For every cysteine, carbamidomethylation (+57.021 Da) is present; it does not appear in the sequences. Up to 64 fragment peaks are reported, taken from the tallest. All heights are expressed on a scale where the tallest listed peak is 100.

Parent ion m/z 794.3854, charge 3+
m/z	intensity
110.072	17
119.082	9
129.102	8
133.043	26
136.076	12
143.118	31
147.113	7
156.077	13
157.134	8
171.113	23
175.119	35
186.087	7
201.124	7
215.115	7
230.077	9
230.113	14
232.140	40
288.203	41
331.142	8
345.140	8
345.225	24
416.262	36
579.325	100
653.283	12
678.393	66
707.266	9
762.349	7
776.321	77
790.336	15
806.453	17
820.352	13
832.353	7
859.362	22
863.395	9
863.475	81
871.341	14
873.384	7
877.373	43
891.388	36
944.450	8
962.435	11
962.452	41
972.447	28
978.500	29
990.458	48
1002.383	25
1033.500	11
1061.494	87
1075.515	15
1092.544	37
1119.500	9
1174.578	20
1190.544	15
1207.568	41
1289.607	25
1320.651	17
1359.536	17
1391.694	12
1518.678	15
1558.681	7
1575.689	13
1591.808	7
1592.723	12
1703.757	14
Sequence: VACGQHHSLALDNN(deam)GQVYAIGR
Reliability: 99%
Competing matches: none found
Mods: deamidation on N14; Molecular formula: C100H157N33O33S; Error: +0.1 ppm; Backbone bonds with an ion: 18 of 21; Residues the ladder does not order: V1-A2, G4-H6
Ion assignments:
110.072	17	immonium H
119.082	9	?
129.102	8	?
133.043	26	immonium C(cam)
136.076	12	immonium Y
143.118	31	a2
147.113	7	?
156.077	13	?
157.134	8	?
171.113	23	b2
175.119	35	y1
186.087	7	internal-GQ
201.124	7	internal-SL
215.115	7	y2-NH3
230.077	9	internal-DN
230.113	14	?
232.140	40	y2
288.203	41	?
331.142	8	b3
345.140	8	?
345.225	24	y3
416.262	36	y4
579.325	100	y5
653.283	12	b6
678.393	66	y6
707.266	9	?
762.349	7	a7
776.321	77	?
790.336	15	b7
806.453	17	y7
820.352	13	?
832.353	7	?
859.362	22	b8-H2O
863.395	9	?
863.475	81	y8
871.341	14	?
873.384	7	?
877.373	43	b8
891.388	36	?
944.450	8	?
962.435	11	?
962.452	41	?
972.447	28	b9-H2O
978.500	29	y9
990.458	48	b9
1002.383	25	?
1033.500	11	a10
1061.494	87	b10
1075.515	15	b20++
1092.544	37	y10
1119.500	9	?
1174.578	20	b11
1190.544	15	y11-NH3
1207.568	41	y11
1289.607	25	b12
1320.651	17	y12
1359.536	17	?
1391.694	12	y13
1518.678	15	b14
1558.681	7	b15-NH3
1575.689	13	b15
1591.808	7	y15
1592.723	12	?
1703.757	14	b16

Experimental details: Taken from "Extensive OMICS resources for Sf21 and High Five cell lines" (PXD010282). Species listed for the study: Spodoptera frugiperda and Trichoplusia ni. Protein digestion was performed with trypsin. Multiply charged fragments may be listed at their singly charged m/z, since the data were charge-deconvoluted.